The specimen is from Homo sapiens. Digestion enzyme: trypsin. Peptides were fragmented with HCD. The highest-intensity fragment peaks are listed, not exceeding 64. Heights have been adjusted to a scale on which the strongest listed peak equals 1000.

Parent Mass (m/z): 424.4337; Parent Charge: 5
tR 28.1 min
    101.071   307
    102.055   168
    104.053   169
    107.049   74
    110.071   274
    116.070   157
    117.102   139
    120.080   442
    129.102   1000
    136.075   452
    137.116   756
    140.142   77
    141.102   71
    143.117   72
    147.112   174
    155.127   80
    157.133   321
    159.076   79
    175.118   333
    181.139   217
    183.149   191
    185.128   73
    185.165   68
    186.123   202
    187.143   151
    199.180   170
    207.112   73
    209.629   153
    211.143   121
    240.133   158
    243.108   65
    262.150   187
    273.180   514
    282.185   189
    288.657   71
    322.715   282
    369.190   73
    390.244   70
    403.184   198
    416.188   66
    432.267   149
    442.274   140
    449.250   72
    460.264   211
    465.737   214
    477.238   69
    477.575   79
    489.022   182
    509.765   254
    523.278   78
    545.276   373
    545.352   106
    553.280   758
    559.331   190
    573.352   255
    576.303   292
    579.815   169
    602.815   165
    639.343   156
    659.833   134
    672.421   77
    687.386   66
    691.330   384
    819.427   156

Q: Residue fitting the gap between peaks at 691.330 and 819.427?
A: Observed 128.097, residue mass 128.095, matched to lysine (K).

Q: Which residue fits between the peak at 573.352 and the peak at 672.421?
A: Gap of 99.069 observed, consistent with residue mass 99.068 for valine (V).

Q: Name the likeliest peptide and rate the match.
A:
1) IGRFVVQNVSAQKDGEKSR: high

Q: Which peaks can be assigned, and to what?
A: 175.118 is y1 +R | 262.150 is y2 +S | 390.244 is y3 +K | 576.303 is y5 +GE | 288.657 is y5++ | 691.330 is y6 +D | 819.427 is y7 +K | 509.765 is y9++ +AQ | 553.280 is y10++ +S | 369.190 is y10+++ | 602.815 is y11++ +V | 659.833 is y12++ +N | 573.352 is b5 | 672.421 is b6 +V | 465.737 is y8-NH3++ | 449.250 is b8-NH3++ | 143.117 is a2 | 545.352 is a5 | 460.264 is internal GRFV | 101.071 is immonium Q | 102.055 is immonium E | 120.080 is immonium F

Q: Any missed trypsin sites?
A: The sequence shows 3: after R3, K13 and K17.

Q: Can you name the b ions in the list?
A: b5 and b6.